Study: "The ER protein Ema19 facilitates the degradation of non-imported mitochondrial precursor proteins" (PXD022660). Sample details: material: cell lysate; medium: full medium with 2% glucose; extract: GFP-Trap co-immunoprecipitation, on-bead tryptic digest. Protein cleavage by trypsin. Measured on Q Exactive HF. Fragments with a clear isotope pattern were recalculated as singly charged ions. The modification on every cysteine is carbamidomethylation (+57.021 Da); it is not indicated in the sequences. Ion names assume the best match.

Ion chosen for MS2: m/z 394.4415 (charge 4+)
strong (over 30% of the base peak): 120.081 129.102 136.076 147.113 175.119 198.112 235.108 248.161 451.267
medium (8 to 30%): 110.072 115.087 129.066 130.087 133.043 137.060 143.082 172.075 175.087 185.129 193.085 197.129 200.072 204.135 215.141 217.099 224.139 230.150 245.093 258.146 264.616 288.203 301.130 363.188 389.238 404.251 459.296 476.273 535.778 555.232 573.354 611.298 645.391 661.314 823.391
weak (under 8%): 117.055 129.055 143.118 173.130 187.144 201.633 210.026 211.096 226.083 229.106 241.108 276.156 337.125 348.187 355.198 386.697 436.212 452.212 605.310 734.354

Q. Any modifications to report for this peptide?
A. No, none.

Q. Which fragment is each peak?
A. 110.072 is Imm-H, 120.081 is Imm-F, 129.102 is y1-H2O, 130.087 is y1-NH3, 147.113 is y1, 230.150 is y2-H2O, 235.108 is a2, 245.093 is b2-H2O, 248.161 is y2, 363.188 is y3, 436.212 is y7²⁺, 476.273 is y4, 535.778 is y9²⁺, 605.310 is y5, 734.354 is y6, 823.391 is b7-H2O

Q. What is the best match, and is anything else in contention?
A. DFNQAKHEEIDTK, firm, 99%

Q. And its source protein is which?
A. Small ribosomal subunit protein eS10A (RPS10A, Q08745, Saccharomyces cerevisiae), residues 26 to 38 (not unique: other genes encoding it, 1).